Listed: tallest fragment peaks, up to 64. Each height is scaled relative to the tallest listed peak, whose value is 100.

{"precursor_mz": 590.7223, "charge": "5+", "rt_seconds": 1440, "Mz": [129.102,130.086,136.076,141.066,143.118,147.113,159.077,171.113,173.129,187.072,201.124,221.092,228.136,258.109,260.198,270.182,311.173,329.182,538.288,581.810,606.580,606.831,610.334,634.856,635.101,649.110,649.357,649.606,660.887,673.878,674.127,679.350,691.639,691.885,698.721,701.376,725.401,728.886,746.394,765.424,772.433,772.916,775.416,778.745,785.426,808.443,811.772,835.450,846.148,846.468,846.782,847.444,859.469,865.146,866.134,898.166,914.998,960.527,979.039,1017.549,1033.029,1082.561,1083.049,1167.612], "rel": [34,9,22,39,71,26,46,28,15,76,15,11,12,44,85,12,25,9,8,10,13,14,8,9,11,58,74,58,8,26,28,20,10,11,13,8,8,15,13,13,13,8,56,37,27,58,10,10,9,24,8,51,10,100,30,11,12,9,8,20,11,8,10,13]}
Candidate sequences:
#1 ADAVGLVTEHKHLEEKGKELNIYDLK, very strong
PTMs: none; Calculated monoisotopic mass: 2948.5607 Da; Precursor mass error: +4.9 ppm; Explained intensity: 52%; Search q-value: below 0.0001; From protein: FeMo cofactor biosynthesis protein NifB (MMP0658, Q6LZH0); Organism: Methanococcus maripaludis; Residues whose order the peaks leave open: A1-D2, G5-L6, T8-E9, L13-E14, K16-L20, N21-I22, Y23-D24
Fragment assignments: 129.102 = y1-18, 130.086 = y1-17, 136.076 = Imm-Y, 143.118 = int(AV-28), 147.113 = y1, 159.077 = a2, 171.113 = int(AV), 173.129 = int(VT-28), 187.072 = b2, 201.124 = int(VT), 228.136 = int(LN), 258.109 = b3, 260.198 = y2, 270.182 = int(VGL), 538.288 = y4, 610.334 = y15^3+, 660.887 = y11^2+, 698.721 = y17^3+, 725.401 = y12^2+, 765.424 = y6, 775.416 = y19^3+, 808.443 = y20^3+, 846.468 = y14^2+, 865.146 = y22^3+, 898.166 = y23^3+, 914.998 = y15^2+, 979.039 = y16^2+

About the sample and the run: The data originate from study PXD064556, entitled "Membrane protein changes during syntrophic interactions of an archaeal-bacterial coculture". Organisms in this study: Nitratidesulfovibrio vulgaris str. Hildenborough and Methanococcus maripaludis S2. Experimental condition: treatment: monoculture; material: whole cells; medium: CCMA medium, anaerobic, 37 °C; time: stationary phase. Enzyme: trypsin. The peptide ions were fragmented by HCD; the mass spectrometer was Orbitrap Exploris 480.